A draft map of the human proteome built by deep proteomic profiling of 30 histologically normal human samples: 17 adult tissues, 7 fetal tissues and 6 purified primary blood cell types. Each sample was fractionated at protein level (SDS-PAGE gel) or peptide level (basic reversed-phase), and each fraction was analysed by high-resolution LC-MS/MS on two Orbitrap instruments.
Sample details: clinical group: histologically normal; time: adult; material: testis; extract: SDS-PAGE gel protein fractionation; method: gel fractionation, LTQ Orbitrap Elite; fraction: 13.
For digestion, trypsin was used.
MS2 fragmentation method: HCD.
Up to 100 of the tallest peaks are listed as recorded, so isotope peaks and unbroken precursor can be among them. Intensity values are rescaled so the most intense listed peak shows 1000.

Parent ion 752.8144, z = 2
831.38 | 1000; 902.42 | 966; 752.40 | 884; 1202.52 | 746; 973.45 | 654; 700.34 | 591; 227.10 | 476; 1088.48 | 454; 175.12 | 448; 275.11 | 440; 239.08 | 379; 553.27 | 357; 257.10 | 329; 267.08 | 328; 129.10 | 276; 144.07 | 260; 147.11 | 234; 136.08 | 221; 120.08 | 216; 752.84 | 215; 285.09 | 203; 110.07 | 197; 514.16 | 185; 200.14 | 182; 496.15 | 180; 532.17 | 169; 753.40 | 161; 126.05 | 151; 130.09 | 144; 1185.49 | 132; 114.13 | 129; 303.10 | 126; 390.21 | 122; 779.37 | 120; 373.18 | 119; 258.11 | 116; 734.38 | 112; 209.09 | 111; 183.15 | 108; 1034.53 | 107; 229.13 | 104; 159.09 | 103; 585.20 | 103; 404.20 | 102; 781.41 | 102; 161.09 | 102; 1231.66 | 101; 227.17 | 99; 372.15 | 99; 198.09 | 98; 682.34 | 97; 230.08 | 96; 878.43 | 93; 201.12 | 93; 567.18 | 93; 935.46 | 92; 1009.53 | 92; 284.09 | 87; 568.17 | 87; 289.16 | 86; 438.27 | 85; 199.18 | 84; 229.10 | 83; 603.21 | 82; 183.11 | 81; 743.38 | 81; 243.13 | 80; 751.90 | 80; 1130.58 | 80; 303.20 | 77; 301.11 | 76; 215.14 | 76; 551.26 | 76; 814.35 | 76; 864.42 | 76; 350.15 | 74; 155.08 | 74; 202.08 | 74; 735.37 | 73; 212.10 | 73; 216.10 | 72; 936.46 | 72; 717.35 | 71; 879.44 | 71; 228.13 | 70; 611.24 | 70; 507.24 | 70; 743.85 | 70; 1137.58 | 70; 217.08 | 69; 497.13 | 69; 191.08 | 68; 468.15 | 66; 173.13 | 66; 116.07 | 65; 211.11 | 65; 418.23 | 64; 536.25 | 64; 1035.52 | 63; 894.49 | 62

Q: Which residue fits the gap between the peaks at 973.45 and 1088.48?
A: For a gap of 115.03, the match is aspartate (D), with residue mass 115.03.

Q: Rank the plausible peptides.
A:
1) [+42.0106]-EMNDAAMFYTNR 99%

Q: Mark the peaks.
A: y6 831.38, y7 902.42, y10 1202.52, y8 973.45, y5 700.34, y9 1088.48, y1 175.12, a2 275.11, y4 553.27, a1 144.07, imm. Y 136.08, imm. F 120.08, b2-18 285.09, b4-18 514.16, b4 532.17, y10-17 1185.49, b2 303.10, y3 390.21, y3-17 373.18, internal DAA 258.11, b5-18 585.20, internal NDAA 372.15, internal TN-18 198.09, internal ND 230.08, y2 289.16, b5 603.21, internal NDA 301.11, y6-17 814.35, internal AMF 350.15, internal ND-28 202.08, internal TN 216.10, y4-17 536.25

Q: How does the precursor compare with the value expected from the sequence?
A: From the calculated m/z, 752.8134, an error of +1.3 ppm follows.

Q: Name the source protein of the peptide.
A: Adenylyl cyclase-associated protein 1 (CAP1, Q01518), residues 156 to 167.

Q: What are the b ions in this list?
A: b2, b4 and b5.